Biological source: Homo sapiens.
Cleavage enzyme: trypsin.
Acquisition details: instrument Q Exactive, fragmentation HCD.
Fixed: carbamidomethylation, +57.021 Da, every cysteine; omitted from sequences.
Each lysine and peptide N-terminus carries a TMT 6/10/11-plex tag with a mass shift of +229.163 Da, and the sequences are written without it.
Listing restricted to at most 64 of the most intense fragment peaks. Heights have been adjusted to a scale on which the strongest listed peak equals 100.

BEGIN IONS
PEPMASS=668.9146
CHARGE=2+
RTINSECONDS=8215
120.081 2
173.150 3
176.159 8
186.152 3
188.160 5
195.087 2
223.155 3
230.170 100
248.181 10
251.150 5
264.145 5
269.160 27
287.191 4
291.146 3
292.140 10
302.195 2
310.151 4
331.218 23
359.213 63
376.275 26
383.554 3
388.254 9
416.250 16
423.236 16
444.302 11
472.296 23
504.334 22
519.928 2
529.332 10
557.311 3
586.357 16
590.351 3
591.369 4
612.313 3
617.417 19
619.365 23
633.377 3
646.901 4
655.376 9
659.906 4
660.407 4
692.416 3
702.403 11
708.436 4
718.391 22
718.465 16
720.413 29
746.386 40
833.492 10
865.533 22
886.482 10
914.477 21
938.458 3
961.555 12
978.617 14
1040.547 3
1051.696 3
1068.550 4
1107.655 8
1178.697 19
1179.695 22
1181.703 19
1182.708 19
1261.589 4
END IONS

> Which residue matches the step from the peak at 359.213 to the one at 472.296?
The gap equals 113.083 and corresponds to leucine or isoleucine (L/I), which has a residue mass of 113.084.

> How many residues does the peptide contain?
Residue count: 7.

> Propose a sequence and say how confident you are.
EIFTLQK (0.99)

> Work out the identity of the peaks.
120.081 F immonium, 230.170 whole tag, 331.218 a1, 359.213 b1, 376.275 y1, 444.302 a2, 472.296 b2, 504.334 y2, 591.369 a3, 617.417 y3, 619.365 b3, 659.906 prec-H2O++, 660.407 prec-NH3++, 692.416 a4, 702.403 b4-H2O, 718.465 y4, 720.413 b4, 833.492 b5, 865.533 y5, 961.555 b6, 978.617 y6

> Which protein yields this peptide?
Uveal autoantigen with coiled-coil domains and ankyrin repeats (UACA, Q9BZF9), residues 1036 to 1042.